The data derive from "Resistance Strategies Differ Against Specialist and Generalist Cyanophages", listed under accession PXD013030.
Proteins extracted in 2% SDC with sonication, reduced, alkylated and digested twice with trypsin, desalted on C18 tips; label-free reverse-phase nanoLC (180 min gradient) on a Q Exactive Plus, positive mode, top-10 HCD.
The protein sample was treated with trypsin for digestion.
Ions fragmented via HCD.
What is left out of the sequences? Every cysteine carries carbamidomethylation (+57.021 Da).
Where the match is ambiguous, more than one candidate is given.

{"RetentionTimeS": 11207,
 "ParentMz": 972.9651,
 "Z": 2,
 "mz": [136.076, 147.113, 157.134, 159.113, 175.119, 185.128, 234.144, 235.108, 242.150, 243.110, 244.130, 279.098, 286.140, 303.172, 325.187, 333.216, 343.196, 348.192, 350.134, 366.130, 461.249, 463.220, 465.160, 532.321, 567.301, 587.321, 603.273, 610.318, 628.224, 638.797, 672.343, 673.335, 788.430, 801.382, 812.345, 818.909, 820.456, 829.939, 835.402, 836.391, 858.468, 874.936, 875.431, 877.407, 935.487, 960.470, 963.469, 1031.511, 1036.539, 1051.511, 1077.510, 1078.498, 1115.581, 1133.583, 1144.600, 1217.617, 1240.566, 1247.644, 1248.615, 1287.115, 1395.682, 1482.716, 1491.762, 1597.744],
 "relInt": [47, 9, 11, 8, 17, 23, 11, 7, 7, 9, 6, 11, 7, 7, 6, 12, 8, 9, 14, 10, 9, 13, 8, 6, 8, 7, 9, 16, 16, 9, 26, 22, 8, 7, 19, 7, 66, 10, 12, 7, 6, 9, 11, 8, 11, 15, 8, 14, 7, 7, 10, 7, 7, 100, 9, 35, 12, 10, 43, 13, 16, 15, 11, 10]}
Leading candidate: not identified
Measured neutral mass: 1943.916 Da